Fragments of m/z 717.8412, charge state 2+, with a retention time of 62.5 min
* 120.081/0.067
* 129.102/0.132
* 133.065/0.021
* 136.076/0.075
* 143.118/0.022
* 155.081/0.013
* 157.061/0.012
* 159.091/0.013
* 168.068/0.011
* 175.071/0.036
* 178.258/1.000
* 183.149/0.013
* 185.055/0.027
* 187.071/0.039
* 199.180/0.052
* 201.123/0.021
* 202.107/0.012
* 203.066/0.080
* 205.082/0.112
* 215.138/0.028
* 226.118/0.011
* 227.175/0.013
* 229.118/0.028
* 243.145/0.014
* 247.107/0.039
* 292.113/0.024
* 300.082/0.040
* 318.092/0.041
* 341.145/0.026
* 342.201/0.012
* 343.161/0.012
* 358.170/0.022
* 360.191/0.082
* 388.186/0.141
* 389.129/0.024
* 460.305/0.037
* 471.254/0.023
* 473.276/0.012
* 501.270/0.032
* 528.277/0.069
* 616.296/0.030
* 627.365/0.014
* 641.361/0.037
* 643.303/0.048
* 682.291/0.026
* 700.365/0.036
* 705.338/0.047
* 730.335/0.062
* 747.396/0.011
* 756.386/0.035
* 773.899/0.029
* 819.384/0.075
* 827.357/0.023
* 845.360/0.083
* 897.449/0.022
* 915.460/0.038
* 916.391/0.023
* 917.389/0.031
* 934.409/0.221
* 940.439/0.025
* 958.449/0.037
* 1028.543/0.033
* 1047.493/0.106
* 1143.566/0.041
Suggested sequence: (-17.03)-QYIIDNKGIDSDA - 99%
PTMs: cyclisation to pyroglutamate on the N-terminus
Mass error: +0.3 ppm
Intensity explained: 40%
Bonds covered: 8 of 12
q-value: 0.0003
Protein: Cathepsin S (CTSS, P25774)
What each peak is:
mz,ion
136.076,immonium Y
187.071,y2-H2O
205.082,y2
247.107,a2
292.113,y3
300.082,internal DSD-H2O
318.092,internal DSD
342.201,internal IID
343.161,internal IDN
358.170,internal DNK
360.191,a3
388.186,b3
389.129,y4-H2O
471.254,internal IDNK
473.276,a4
501.270,b4
616.296,b5
705.338,y7
730.335,b6
819.384,y8
897.449,b8-H2O
915.460,b8
916.391,y9-H2O
917.389,y9-NH3
934.409,y9
1028.543,b9
1047.493,y10
1143.566,b10

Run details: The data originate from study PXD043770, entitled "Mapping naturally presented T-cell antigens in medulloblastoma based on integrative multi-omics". Species sampled: Homo sapiens. Sample conditions: material: brain tumor tissue; clinical group: medulloblastoma; extract: HLA class II immunoprecipitation (Tü39 and L243). Digestion enzyme: none used. Run on Orbitrap Fusion Lumos, fragmented with HCD.